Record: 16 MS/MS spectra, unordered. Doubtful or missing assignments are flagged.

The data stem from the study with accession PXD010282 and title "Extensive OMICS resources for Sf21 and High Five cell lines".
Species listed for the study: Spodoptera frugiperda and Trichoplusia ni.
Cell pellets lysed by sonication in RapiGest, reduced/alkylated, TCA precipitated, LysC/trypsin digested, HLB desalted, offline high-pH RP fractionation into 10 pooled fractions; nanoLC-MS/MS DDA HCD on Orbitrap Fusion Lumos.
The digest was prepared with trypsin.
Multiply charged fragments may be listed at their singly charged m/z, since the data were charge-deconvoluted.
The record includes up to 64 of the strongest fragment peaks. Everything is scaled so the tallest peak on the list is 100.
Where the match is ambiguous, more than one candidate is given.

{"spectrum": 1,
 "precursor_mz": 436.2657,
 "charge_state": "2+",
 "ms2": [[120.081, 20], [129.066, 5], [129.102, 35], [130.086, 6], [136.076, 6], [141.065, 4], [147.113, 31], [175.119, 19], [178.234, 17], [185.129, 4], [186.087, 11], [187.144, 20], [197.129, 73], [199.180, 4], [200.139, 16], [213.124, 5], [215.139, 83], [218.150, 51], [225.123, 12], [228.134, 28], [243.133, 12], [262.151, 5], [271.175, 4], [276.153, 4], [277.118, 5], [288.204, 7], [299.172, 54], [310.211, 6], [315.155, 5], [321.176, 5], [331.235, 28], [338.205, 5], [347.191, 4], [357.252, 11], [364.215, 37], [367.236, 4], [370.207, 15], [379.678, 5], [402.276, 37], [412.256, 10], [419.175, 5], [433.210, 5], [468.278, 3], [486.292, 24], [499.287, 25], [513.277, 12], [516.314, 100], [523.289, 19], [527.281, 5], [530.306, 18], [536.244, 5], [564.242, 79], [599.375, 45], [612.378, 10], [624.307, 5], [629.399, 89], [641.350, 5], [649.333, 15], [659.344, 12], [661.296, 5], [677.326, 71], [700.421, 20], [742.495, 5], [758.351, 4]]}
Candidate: ELLNALAK - 0.99
Fragment matches: 129.10 y1-H2O, 130.09 y1-NH3, 147.11 y1, 200.14 y2-H2O, 215.14 a2, 218.15 y2, 225.12 b2-H2O, 243.13 b2, 299.17 internal-LNA, 331.24 y3, 338.21 b3-H2O, 370.21 internal-NALA, 402.28 y4, 412.26 internal-LLNA, 499.29 y5-NH3, 516.31 y5, 523.29 b5-H2O, 612.38 y6-NH3, 629.40 y6

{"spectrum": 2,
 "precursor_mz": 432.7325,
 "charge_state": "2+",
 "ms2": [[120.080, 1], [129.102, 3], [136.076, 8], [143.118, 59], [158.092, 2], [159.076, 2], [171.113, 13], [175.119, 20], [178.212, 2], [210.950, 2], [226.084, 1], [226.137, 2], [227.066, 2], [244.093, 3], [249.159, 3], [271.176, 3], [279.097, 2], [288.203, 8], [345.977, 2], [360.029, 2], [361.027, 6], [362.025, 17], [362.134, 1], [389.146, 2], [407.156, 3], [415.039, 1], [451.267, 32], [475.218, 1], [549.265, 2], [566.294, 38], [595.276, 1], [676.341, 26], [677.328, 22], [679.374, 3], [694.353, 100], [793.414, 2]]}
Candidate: AVQDYIR - 0.98
Fragment matches: 136.08 imm. Y, 143.12 a2, 158.09 y1-NH3, 171.11 b2, 175.12 y1, 244.09 internal-QD, 271.18 a3, 279.10 internal-DY, 288.20 y2, 407.16 internal-QDY, 451.27 y3, 549.27 y4-NH3, 566.29 y4, 676.34 y5-H2O, 677.33 y5-NH3, 694.35 y5, 793.41 y6

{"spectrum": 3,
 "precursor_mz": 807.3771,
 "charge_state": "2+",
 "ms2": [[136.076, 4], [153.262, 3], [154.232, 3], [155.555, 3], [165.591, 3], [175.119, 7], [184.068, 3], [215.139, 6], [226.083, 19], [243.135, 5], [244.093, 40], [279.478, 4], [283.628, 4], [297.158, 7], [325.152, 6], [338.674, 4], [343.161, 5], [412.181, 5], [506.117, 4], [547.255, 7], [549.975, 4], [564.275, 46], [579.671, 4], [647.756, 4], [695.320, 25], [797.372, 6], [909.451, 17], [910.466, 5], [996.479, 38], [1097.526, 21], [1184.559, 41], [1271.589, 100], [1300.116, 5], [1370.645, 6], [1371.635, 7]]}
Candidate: not identified

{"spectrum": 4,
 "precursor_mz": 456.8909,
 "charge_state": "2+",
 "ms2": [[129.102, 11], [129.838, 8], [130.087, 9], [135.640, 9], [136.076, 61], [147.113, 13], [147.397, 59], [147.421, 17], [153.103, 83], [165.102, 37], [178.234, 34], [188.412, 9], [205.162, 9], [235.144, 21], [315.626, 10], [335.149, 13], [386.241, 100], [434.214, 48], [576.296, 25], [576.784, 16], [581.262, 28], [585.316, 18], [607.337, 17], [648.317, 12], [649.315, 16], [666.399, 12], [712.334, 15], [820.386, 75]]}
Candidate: not identified

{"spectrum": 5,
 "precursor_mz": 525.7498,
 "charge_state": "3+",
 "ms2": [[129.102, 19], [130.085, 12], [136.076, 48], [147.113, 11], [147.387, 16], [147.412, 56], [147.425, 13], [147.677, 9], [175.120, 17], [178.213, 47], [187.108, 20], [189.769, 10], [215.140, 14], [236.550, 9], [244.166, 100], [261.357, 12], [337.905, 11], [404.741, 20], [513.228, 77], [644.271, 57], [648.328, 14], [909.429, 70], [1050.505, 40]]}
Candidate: no reliable match

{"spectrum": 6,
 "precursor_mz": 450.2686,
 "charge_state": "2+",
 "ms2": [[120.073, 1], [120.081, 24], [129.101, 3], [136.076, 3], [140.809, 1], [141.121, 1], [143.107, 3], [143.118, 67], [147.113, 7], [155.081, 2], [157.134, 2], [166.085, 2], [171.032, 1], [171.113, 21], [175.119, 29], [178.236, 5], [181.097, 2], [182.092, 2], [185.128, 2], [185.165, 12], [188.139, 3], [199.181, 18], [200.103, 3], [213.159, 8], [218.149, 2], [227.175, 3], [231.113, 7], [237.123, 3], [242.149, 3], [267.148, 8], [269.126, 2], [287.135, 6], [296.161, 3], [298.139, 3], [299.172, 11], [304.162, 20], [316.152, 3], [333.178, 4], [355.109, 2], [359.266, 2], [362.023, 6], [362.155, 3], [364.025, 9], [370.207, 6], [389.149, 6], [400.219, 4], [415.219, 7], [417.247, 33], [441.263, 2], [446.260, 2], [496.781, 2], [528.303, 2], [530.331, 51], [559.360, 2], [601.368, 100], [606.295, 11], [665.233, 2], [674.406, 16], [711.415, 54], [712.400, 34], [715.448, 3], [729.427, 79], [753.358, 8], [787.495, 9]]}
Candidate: GLQALIER - 0.95
Fragment matches: 143.12 a2, 157.13 internal-AL-CO, 171.11 b2, 175.12 y1, 185.13 internal-AL, 199.18 internal-LI-CO, 200.10 internal-QA, 227.18 internal-LI, 242.15 internal-LQ, 287.14 y2-NH3, 299.17 b3, 304.16 y2, 370.21 b4, 400.22 y3-NH3, 417.25 y3, 441.26 precursor-H2O 2+, 530.33 y4, 601.37 y5, 711.42 y6-H2O, 712.40 y6-NH3, 729.43 y6

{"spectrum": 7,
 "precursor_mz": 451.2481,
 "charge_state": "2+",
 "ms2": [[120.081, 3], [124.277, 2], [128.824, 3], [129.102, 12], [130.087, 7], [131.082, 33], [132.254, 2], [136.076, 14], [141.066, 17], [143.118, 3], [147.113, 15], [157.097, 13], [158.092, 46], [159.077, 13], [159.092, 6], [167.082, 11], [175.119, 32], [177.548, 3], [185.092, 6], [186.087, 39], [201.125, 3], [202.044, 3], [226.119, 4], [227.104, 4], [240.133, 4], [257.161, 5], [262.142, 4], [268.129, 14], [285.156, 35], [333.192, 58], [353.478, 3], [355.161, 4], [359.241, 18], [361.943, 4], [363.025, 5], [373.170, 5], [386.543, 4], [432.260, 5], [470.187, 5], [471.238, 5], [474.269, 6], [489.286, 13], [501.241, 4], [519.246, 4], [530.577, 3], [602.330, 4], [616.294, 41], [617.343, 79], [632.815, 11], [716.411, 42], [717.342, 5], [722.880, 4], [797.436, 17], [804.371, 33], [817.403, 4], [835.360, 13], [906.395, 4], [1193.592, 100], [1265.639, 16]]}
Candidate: NAVGAGVWK - 0.95
Fragment matches: 129.10 y1-H2O, 130.09 y1-NH3, 147.11 y1, 157.10 internal-VG, 158.09 a2, 159.09 imm. W, 186.09 b2, 257.16 a3, 268.13 b3-NH3, 285.16 b3, 333.19 y2, 432.26 y3, 489.29 y4, 617.34 y6, 716.41 y7

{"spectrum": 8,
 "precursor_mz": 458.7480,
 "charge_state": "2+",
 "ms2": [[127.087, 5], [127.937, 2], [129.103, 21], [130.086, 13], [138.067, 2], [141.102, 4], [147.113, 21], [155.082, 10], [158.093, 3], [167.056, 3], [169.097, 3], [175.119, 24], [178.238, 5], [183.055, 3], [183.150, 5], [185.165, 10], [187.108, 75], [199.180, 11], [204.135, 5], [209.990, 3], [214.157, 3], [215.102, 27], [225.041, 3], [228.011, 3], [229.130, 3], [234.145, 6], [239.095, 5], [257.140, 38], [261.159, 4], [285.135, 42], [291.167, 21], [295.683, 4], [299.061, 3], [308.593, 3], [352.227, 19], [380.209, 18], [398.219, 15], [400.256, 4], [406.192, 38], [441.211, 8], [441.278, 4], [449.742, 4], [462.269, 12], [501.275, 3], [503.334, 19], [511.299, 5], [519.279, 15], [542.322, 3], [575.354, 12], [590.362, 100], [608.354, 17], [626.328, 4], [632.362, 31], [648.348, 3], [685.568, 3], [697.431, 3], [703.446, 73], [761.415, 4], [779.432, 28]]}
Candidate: IFHEVSGK - 0.45; alternatively none of these - 0.55
Fragment matches: 129.10 y1-H2O, 130.09 y1-NH3, 147.11 y1, 187.11 y2-NH3, 204.14 y2, 261.16 b2, 291.17 y3, 380.21 b3-H2O, 398.22 b3, 449.74 precursor-H2O 2+, 519.28 y5, 626.33 b5

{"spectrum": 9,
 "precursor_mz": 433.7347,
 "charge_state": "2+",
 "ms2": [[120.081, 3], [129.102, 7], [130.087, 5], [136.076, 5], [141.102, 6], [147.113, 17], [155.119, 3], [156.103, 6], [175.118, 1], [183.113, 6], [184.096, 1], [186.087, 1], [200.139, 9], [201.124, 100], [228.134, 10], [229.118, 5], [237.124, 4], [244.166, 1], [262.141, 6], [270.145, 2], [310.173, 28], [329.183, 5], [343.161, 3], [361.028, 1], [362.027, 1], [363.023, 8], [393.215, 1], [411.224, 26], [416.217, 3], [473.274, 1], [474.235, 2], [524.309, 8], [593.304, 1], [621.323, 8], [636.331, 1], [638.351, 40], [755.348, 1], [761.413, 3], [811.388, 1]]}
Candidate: DINITYK - 0.80; alternatively none of these - 0.20
Fragment matches: 129.10 y1-H2O, 130.09 y1-NH3, 136.08 imm. Y, 147.11 y1, 200.14 internal-IN-CO, 201.12 a2, 228.13 internal-IN, 229.12 b2, 310.17 y2, 329.18 internal-NIT, 343.16 b3, 393.22 y3-H2O, 411.22 y3, 524.31 y4, 621.32 y5-NH3, 638.35 y5

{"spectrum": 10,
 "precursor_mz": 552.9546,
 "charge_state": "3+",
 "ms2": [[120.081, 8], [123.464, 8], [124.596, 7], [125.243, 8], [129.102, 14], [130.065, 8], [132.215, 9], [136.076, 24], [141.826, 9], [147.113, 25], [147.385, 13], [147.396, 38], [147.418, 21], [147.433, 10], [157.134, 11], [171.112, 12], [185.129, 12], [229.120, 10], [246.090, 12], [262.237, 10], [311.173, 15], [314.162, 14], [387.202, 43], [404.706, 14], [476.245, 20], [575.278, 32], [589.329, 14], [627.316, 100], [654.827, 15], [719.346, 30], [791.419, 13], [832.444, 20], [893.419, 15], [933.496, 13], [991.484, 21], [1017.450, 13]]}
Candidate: RWFHPTLSGVEAEK - 0.90
Fragment matches: 120.08 imm. F, 129.10 y1-H2O, 147.11 y1, 314.16 b4 2+, 404.71 b6-NH3 2+, 627.32 b4, 719.35 y7, 832.44 y8, 933.50 y9

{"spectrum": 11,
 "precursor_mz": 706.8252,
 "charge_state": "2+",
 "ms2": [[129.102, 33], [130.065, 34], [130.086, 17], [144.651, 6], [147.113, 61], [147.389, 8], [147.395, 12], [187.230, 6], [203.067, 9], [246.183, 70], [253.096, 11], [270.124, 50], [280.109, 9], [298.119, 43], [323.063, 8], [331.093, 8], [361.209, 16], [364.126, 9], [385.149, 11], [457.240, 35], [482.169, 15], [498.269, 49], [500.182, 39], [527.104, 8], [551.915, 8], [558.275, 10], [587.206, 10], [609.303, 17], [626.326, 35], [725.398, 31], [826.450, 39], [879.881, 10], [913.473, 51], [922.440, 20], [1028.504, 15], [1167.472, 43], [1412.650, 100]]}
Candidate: unassigned

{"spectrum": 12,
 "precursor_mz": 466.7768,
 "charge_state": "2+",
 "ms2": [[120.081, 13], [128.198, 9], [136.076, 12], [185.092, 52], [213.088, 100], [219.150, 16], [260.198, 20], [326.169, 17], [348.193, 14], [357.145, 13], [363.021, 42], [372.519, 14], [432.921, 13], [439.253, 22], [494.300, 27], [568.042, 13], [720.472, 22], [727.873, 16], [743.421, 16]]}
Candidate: unassigned

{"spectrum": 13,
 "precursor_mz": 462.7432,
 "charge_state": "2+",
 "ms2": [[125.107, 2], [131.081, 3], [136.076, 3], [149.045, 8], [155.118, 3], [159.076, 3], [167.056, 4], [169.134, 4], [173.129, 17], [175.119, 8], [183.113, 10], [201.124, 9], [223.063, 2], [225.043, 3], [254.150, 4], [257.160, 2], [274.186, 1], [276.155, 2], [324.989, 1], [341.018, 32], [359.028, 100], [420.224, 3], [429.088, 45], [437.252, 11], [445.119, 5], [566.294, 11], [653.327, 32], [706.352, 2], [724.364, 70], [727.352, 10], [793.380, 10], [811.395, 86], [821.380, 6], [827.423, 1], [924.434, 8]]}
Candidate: LSASEYVR - 0.99
Fragment matches: 131.08 internal-SA-CO, 136.08 imm. Y, 159.08 internal-SA, 173.13 a2, 175.12 y1, 183.11 b2-H2O, 201.12 b2, 254.15 b3-H2O, 257.16 y2-NH3, 274.19 y2, 420.22 y3-NH3, 437.25 y3, 566.29 y4, 653.33 y5, 706.35 y6-H2O, 724.36 y6, 793.38 y7-H2O, 811.40 y7

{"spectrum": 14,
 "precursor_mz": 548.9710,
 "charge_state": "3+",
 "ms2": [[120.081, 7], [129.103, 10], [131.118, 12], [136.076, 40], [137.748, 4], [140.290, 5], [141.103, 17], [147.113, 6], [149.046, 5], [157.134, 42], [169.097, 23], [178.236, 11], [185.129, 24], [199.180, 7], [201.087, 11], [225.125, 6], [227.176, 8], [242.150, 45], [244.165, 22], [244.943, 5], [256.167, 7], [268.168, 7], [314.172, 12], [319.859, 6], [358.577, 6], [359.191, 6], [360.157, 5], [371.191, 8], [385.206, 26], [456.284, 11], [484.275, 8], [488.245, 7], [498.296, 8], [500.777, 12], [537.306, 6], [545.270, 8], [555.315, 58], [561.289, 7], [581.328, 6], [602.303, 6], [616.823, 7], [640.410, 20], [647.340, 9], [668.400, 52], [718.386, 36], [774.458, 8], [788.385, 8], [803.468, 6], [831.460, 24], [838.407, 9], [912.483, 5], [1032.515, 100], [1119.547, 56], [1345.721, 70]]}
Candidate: no confident match

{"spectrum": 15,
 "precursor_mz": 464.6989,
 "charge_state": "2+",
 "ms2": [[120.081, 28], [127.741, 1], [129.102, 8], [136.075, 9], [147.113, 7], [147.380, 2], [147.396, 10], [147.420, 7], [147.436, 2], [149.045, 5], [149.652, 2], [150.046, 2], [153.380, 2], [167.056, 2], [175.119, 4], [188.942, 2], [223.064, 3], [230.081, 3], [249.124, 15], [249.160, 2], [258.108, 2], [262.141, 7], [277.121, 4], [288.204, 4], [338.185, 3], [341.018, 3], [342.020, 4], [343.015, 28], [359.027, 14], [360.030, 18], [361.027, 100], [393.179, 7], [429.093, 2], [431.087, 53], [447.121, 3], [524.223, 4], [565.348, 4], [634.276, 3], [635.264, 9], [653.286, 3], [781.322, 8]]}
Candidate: FEQMMDK - 0.95
Fragment matches: 120.08 imm. F, 129.10 y1-H2O, 147.11 y1, 249.12 a2, 262.14 y2, 277.12 b2, 393.18 y3, 524.22 y4, 634.28 y5-H2O, 635.26 y5-NH3, 781.32 y6

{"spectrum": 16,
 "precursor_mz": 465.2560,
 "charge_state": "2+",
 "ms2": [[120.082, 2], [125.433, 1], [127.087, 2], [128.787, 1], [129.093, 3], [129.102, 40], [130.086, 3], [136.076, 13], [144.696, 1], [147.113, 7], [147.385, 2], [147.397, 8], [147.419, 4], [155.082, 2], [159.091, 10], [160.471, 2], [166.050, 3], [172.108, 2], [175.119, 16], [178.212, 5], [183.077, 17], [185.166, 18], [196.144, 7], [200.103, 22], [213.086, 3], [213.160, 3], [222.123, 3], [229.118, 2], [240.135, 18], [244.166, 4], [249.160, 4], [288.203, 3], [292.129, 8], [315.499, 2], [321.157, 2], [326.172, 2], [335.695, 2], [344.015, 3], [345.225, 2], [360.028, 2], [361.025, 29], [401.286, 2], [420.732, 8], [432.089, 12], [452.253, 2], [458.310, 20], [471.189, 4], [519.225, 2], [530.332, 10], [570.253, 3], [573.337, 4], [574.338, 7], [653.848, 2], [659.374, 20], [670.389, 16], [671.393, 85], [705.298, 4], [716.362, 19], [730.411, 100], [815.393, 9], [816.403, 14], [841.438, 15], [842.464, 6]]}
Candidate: AQAEELLR - 0.95
Fragment matches: 172.11 a2, 175.12 y1, 183.08 b2-NH3, 200.10 b2, 288.20 y2, 401.29 y3, 420.73 y7-H2O 2+, 530.33 y4, 659.37 y5, 730.41 y6, 841.44 y7-NH3